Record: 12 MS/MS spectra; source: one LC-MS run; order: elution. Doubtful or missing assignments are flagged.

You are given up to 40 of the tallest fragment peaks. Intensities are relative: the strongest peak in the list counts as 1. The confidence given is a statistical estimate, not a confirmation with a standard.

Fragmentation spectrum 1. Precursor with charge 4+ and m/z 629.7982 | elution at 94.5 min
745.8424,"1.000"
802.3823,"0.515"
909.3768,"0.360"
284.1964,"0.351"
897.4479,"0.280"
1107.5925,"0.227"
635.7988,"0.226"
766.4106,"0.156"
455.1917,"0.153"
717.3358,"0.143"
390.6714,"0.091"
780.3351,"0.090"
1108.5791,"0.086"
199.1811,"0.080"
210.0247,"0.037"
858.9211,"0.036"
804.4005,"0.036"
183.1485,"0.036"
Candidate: RGHNEADEPN[Deamidated]GTQPLMYQQISK at M+2
Probability: 55%
Assigned peaks:
745.8424,"1.000" (?)
802.3823,"0.515" (?)
909.3768,"0.360" (b8)
284.1964,"0.351" (?)
897.4479,"0.280" (y7)
1107.5925,"0.227" (y9)
635.7988,"0.226" (?)
766.4106,"0.156" (y6)
455.1917,"0.153" (b8^2)
717.3358,"0.143" (?)
390.6714,"0.091" (b7^2)
780.3351,"0.090" (b7)
1108.5791,"0.086" (?)
199.1811,"0.080" (?)
210.0247,"0.037" (?)
858.9211,"0.036" (y15-H2O^2)
804.4005,"0.036" (?)
183.1485,"0.036" (?)

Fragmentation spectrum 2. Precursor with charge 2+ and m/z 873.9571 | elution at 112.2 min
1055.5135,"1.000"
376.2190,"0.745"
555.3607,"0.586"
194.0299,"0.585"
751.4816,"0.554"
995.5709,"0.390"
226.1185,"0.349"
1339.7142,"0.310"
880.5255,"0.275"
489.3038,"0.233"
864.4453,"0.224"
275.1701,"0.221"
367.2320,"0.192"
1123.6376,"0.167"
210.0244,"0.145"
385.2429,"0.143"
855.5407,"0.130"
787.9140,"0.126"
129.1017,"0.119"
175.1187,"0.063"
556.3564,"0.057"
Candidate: ATAYSEKDEPVPLGLR at M+1
Probability: 90%
Modified residues: none
From protein: dTDP-4-dehydrorhamnose reductase (PP_0500, Q88QJ2)
Taxon: Pseudomonas putida
Order not shown by the fragments: A1-Y4, S5-E6, K7-D8, P10-V11, P12-L15
Assigned peaks:
1055.5135,"1.000" (?)
376.2190,"0.745" (?)
555.3607,"0.586" (y5)
194.0299,"0.585" (?)
751.4816,"0.554" (y7)
995.5709,"0.390" (?)
226.1185,"0.349" (b3-H2O)
1339.7142,"0.310" (y12)
880.5255,"0.275" (y8)
489.3038,"0.233" (?)
864.4453,"0.224" (parent-H2O^2)
275.1701,"0.221" (?)
367.2320,"0.192" (internal-VPLG)
1123.6376,"0.167" (y10)
210.0244,"0.145" (?)
385.2429,"0.143" (?)
855.5407,"0.130" (?)
787.9140,"0.126" (?)
129.1017,"0.119" (?)
175.1187,"0.063" (y1)
556.3564,"0.057" (?)

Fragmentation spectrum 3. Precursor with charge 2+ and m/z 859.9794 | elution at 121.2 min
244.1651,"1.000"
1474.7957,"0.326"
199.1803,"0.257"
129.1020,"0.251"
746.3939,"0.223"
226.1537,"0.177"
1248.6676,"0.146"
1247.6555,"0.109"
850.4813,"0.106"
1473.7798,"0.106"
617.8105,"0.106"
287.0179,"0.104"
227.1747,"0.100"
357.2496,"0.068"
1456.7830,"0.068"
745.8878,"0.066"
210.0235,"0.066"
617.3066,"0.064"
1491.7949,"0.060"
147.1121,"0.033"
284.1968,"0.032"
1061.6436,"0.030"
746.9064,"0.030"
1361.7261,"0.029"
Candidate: LLGADGEYGKDLKLPK at M+2
Probability: 90%
Modified residues: none
From protein: Amino-acid ABC transporter-binding protein YhdW (yhdW, Q88NB5)
Taxon: Pseudomonas putida
Order not shown by the fragments: A4-E7, Y8-K13
Assigned peaks:
244.1651,"1.000" (y2)
1474.7957,"0.326" (b14 13C)
199.1803,"0.257" (a2)
129.1020,"0.251" (y1-H2O)
746.3939,"0.223" (y14^2 13C)
226.1537,"0.177" (y2-H2O)
1248.6676,"0.146" (?)
1247.6555,"0.109" (?)
850.4813,"0.106" (?)
1473.7798,"0.106" (b14)
617.8105,"0.106" (?)
287.0179,"0.104" (?)
227.1747,"0.100" (b2)
357.2496,"0.068" (y3)
1456.7830,"0.068" (b14-NH3)
745.8878,"0.066" (y14^2)
210.0235,"0.066" (?)
617.3066,"0.064" (?)
1491.7949,"0.060" (?)
147.1121,"0.033" (y1)
284.1968,"0.032" (b3)
1061.6436,"0.030" (y9)
746.9064,"0.030" (?)
1361.7261,"0.029" (?)

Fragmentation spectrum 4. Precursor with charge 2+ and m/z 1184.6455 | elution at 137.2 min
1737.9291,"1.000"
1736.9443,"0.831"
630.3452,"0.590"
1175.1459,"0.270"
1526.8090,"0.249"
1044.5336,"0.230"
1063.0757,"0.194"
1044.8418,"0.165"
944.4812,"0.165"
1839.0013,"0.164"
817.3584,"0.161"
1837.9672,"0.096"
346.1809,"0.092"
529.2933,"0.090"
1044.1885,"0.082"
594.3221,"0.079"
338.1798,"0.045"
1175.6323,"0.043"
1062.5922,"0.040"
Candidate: IEGTKTPIGGGAGAIVGGVAGSAVGGGR at M+2
Probability: 60%
Assigned peaks:
1737.9291,"1.000" (?)
1736.9443,"0.831" (y22)
630.3452,"0.590" (b6)
1175.1459,"0.270" (parent-NH3^2)
1526.8090,"0.249" (y20)
1044.5336,"0.230" (?)
1063.0757,"0.194" (?)
1044.8418,"0.165" (?)
944.4812,"0.165" (y12)
1839.0013,"0.164" (?)
817.3584,"0.161" (?)
1837.9672,"0.096" (y23)
346.1809,"0.092" (y4)
529.2933,"0.090" (b5)
1044.1885,"0.082" (?)
594.3221,"0.079" (?)
338.1798,"0.045" (?)
1175.6323,"0.043" (?)
1062.5922,"0.040" (y26^2)

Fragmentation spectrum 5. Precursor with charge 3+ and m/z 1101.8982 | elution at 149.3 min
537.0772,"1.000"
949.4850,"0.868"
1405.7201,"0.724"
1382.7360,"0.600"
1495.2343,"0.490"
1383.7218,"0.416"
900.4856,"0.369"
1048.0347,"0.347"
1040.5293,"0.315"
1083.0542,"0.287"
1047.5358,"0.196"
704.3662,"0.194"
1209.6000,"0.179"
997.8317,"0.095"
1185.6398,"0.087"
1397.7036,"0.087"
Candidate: GQKPVAWDQQAPVPAAC[Carbamidomethyl]QGKGDLPVLQQMGK at M+1
Probability: 60%
Assigned peaks:
537.0772,"1.000" (?)
949.4850,"0.868" (y18^2)
1405.7201,"0.724" (b13)
1382.7360,"0.600" (?)
1495.2343,"0.490" (y28^2)
1383.7218,"0.416" (?)
900.4856,"0.369" (y8)
1048.0347,"0.347" (y20^2 13C)
1040.5293,"0.315" (?)
1083.0542,"0.287" (y21^2)
1047.5358,"0.196" (y20^2)
704.3662,"0.194" (y6)
1209.6000,"0.179" (b11)
997.8317,"0.095" (?)
1185.6398,"0.087" (y11)
1397.7036,"0.087" (?)

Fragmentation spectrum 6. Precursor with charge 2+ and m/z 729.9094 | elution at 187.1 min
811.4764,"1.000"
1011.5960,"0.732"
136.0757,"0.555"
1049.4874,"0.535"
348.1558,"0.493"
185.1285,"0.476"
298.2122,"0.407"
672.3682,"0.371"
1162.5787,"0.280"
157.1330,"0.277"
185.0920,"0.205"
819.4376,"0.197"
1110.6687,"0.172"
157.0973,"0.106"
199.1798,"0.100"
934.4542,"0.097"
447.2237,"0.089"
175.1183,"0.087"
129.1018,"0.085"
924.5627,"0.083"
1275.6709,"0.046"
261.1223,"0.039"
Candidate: SPYVSLPNLLAQR at M+1
Probability: 99%
Modified residues: none
From protein: Lipid-A-disaccharide synthase (lpxB, Q88MG7)
Taxon: Pseudomonas putida
Order not shown by the fragments: S1-P2, P7-Q12
Assigned peaks:
811.4764,"1.000" (y7)
1011.5960,"0.732" (y9)
136.0757,"0.555" (immonium Y)
1049.4874,"0.535" (?)
348.1558,"0.493" (b3)
185.1285,"0.476" (internal-LA)
298.2122,"0.407" (internal-LLA)
672.3682,"0.371" (?)
1162.5787,"0.280" (?)
157.1330,"0.277" (internal-LA-CO)
185.0920,"0.205" (b2)
819.4376,"0.197" (?)
1110.6687,"0.172" (y10)
157.0973,"0.106" (a2)
199.1798,"0.100" (?)
934.4542,"0.097" (?)
447.2237,"0.089" (b4)
175.1183,"0.087" (y1)
129.1018,"0.085" (?)
924.5627,"0.083" (y8)
1275.6709,"0.046" (?)
261.1223,"0.039" (internal-PY)

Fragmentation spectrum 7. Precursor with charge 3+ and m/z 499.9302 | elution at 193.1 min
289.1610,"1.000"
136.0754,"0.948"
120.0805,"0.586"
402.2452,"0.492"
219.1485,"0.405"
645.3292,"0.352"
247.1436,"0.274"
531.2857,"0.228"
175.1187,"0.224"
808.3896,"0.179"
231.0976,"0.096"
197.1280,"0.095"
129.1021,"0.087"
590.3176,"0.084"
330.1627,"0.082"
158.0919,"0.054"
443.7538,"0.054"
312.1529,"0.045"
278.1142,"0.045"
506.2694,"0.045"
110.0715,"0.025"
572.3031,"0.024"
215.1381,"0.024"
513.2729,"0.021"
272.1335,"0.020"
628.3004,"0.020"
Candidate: VFLTEVYNEIGGR at M+1
Probability: 99%
Modified residues: none
From protein: DNA-directed RNA polymerase subunit beta (rpoB, Q88QP2)
Taxon: Pseudomonas putida
Order not shown by the fragments: V1-F2, L3-E5
Assigned peaks:
289.1610,"1.000" (y3)
136.0754,"0.948" (immonium Y)
120.0805,"0.586" (immonium F)
402.2452,"0.492" (y4)
219.1485,"0.405" (a2)
645.3292,"0.352" (y6)
247.1436,"0.274" (b2)
531.2857,"0.228" (y5)
175.1187,"0.224" (y1)
808.3896,"0.179" (y7)
231.0976,"0.096" (internal-TE)
197.1280,"0.095" (internal-LT-H2O)
129.1021,"0.087" (?)
590.3176,"0.084" (b5)
330.1627,"0.082" (internal-TEV)
158.0919,"0.054" (y1-NH3)
443.7538,"0.054" (?)
312.1529,"0.045" (internal-TEV-H2O)
278.1142,"0.045" (internal-YN)
506.2694,"0.045" (?)
110.0715,"0.025" (?)
572.3031,"0.024" (b5-H2O)
215.1381,"0.024" (internal-LT)
513.2729,"0.021" (y5-H2O)
272.1335,"0.020" (y3-NH3)
628.3004,"0.020" (y6-NH3)

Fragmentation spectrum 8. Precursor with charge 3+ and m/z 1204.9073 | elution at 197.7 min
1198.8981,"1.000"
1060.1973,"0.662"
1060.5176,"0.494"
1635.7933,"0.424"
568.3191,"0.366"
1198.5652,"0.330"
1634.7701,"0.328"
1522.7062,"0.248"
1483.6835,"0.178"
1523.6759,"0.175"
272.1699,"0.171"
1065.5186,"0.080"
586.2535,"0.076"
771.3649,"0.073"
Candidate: AQDRDGKPFELEC[Carbamidomethyl]EGLLAVC[Carbamidomethyl]VQHEFDHLNGK at M+1
Probability: 60%
Assigned peaks:
1198.8981,"1.000" (parent-NH3^3)
1060.1973,"0.662" (?)
1060.5176,"0.494" (?)
1635.7933,"0.424" (y14-H2O)
568.3191,"0.366" (y5)
1198.5652,"0.330" (parent-H2O^3)
1634.7701,"0.328" (?)
1522.7062,"0.248" (b26^2)
1483.6835,"0.178" (y12)
1523.6759,"0.175" (?)
272.1699,"0.171" (?)
1065.5186,"0.080" (?)
586.2535,"0.076" (b5)
771.3649,"0.073" (b7)

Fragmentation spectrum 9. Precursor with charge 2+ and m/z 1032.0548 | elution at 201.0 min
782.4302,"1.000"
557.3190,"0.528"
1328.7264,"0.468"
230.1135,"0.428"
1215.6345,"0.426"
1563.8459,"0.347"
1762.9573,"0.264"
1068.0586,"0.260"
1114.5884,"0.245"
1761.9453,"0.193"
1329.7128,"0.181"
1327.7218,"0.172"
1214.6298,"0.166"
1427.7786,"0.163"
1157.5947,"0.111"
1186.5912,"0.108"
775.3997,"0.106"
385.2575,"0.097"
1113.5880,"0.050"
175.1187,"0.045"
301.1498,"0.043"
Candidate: SAAAPTPPSVLIVEGDPWVR at M+1
Probability: 90%
Modified residues: none
From protein: Response regulator (PP_0215, Q88RB8)
Taxon: Pseudomonas putida
Order not shown by the fragments: S1-A3, P5-T6, P7-D16, P17-V19
Assigned peaks:
782.4302,"1.000" (y14^2)
557.3190,"0.528" (y4)
1328.7264,"0.468" (?)
230.1135,"0.428" (b3)
1215.6345,"0.426" (?)
1563.8459,"0.347" (y14)
1762.9573,"0.264" (y16 13C)
1068.0586,"0.260" (?)
1114.5884,"0.245" (?)
1761.9453,"0.193" (y16)
1329.7128,"0.181" (?)
1327.7218,"0.172" (?)
1214.6298,"0.166" (?)
1427.7786,"0.163" (?)
1157.5947,"0.111" (?)
1186.5912,"0.108" (?)
775.3997,"0.106" (?)
385.2575,"0.097" (?)
1113.5880,"0.050" (?)
175.1187,"0.045" (y1)
301.1498,"0.043" (b4)

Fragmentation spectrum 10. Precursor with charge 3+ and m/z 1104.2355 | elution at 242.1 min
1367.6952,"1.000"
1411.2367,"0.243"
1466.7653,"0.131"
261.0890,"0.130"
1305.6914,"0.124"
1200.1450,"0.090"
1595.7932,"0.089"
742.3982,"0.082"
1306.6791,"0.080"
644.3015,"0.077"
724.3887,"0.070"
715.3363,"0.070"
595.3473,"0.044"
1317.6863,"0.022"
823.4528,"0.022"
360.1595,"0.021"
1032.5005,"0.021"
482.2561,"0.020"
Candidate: MEVQPNPNPPYRPTVLLVDDEESILSSLR at M+2
Probability: 60%
Assigned peaks:
1367.6952,"1.000" (?)
1411.2367,"0.243" (y25^2)
1466.7653,"0.131" (y26-NH3^2)
261.0890,"0.130" (b2)
1305.6914,"0.124" (y23^2)
1200.1450,"0.090" (y21^2)
1595.7932,"0.089" (?)
742.3982,"0.082" (?)
1306.6791,"0.080" (?)
644.3015,"0.077" (?)
724.3887,"0.070" (?)
715.3363,"0.070" (?)
595.3473,"0.044" (?)
1317.6863,"0.022" (?)
823.4528,"0.022" (?)
360.1595,"0.021" (b3)
1032.5005,"0.021" (?)
482.2561,"0.020" (?)

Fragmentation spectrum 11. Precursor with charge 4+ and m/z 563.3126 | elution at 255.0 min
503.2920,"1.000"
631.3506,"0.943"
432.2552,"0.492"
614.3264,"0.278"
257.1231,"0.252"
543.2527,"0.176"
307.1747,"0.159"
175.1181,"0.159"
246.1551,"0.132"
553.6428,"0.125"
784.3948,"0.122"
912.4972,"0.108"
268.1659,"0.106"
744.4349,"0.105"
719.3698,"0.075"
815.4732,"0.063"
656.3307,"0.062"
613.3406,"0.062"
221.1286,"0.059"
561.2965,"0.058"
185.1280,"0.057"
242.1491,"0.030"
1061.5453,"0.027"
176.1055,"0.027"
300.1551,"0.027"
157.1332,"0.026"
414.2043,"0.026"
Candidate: GAQVDDIVHTIALTAIQASVAR at M+1
Probability: 90%
Modified residues: none
From protein: Phosphate acetyltransferase (pta, Q88PS4)
Taxon: Pseudomonas putida
Order not shown by the fragments: G1-Q3, V4-T14, S19-V20
Assigned peaks:
503.2920,"1.000" (y5)
631.3506,"0.943" (y6)
432.2552,"0.492" (y4)
614.3264,"0.278" (y6-NH3)
257.1231,"0.252" (b3)
543.2527,"0.176" (?)
307.1747,"0.159" (y6-H2O^2)
175.1181,"0.159" (y1)
246.1551,"0.132" (y2)
553.6428,"0.125" (?)
784.3948,"0.122" (?)
912.4972,"0.108" (?)
268.1659,"0.106" (?)
744.4349,"0.105" (y7)
719.3698,"0.075" (?)
815.4732,"0.063" (y8)
656.3307,"0.062" (?)
613.3406,"0.062" (y6-H2O)
221.1286,"0.059" (?)
561.2965,"0.058" (?)
185.1280,"0.057" (internal-IA)
242.1491,"0.030" (internal-IQ)
1061.5453,"0.027" (?)
176.1055,"0.027" (?)
300.1551,"0.027" (?)
157.1332,"0.026" (internal-IA-CO)
414.2043,"0.026" (?)

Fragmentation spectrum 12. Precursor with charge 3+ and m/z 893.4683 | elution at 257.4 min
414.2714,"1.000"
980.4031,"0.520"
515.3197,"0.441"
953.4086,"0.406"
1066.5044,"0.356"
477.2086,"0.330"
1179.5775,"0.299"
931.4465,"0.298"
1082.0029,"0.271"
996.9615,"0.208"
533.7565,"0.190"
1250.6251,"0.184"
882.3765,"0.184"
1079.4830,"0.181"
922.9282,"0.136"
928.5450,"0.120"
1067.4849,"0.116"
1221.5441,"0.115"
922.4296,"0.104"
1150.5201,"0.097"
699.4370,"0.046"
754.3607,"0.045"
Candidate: HAEAMENVALLAQEEITQAITPLGK at M+1
Probability: 90%
Modified residues: none
From protein: Transcriptional regulator (PP_0055, Q88RS4)
Taxon: Pseudomonas putida
Order not shown by the fragments: H1-V8, Q13-E14, E15-I16, T17-Q18, A19-I20, P22-K25
Assigned peaks:
414.2714,"1.000" (y4)
980.4031,"0.520" (?)
515.3197,"0.441" (y5)
953.4086,"0.406" (b9)
1066.5044,"0.356" (b10)
477.2086,"0.330" (b9^2)
1179.5775,"0.299" (b11)
931.4465,"0.298" (?)
1082.0029,"0.271" (?)
996.9615,"0.208" (?)
533.7565,"0.190" (b10^2)
1250.6251,"0.184" (b12)
882.3765,"0.184" (b8)
1079.4830,"0.181" (?)
922.9282,"0.136" (?)
928.5450,"0.120" (y9)
1067.4849,"0.116" (?)
1221.5441,"0.115" (?)
922.4296,"0.104" (?)
1150.5201,"0.097" (?)
699.4370,"0.046" (y7)
754.3607,"0.045" (b14^2)

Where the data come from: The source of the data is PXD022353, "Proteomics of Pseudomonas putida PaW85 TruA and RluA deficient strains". Taxon: Pseudomonas putida KT2440. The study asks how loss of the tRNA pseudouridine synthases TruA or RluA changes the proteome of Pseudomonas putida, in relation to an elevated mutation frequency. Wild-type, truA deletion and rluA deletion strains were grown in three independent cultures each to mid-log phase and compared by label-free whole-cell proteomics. The sample: strain: PaW85 (KT2440 isogenic); material: whole cells; genotype: wild type; medium: M9 glucose + casamino acids; time: mid-log phase. Proteins were digested with trypsin. Spectra were acquired on LTQ Orbitrap XL.